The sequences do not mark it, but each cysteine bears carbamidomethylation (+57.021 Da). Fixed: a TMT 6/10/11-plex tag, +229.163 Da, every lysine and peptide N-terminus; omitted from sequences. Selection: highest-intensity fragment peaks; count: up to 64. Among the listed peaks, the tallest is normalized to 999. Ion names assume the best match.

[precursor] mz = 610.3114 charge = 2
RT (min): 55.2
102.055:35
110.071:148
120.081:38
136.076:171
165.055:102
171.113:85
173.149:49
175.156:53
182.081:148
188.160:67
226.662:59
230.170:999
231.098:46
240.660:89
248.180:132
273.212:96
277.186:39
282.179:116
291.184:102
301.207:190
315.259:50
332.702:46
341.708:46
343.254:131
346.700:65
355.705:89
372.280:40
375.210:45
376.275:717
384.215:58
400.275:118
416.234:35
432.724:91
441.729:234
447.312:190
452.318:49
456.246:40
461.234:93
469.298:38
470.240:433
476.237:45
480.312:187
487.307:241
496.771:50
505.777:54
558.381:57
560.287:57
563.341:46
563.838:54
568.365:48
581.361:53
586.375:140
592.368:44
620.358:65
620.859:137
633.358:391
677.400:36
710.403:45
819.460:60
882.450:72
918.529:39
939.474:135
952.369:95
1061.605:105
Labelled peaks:
m/z 182.08: y1 +Y
m/z 343.25: b1 +L
m/z 480.31: b2 +H
m/z 581.36: b3 +T
m/z 710.40: b4 +E
m/z 355.71: b4²⁺
m/z 384.22: b5²⁺ +G
m/z 882.45: b6 +D
m/z 441.73: b6²⁺
m/z 939.47: b7 +G
m/z 470.24: b7²⁺
m/z 346.70: b4-H2O²⁺
m/z 375.21: b5-H2O²⁺
m/z 432.72: b6-H2O²⁺
m/z 461.23: b7-H2O²⁺
m/z 315.26: a1
m/z 452.32: a2
m/z 102.06: Imm-E
m/z 110.07: Imm-H
m/z 136.08: Imm-Y
m/z 230.17: whole tag
Candidate: LHTEGDGVY [99%]
Modified residues: only the fixed ones
Calculated monoisotopic mass: 1218.6084 Da
Explained intensity: 44%
Cleavages seen: 8 of 8
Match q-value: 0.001
Observed mass: 1218.608 Da

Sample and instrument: Origin (species): Canis lupus. Serum proteomes of dogs were compared across four groups: healthy controls, idiopathic epilepsy with antiepileptic medication, idiopathic epilepsy without medication, and structural epilepsy. Samples were labeled with TMT six-plex and pooled with an internal standard. Protein cleavage by trypsin. Measured on Q Exactive.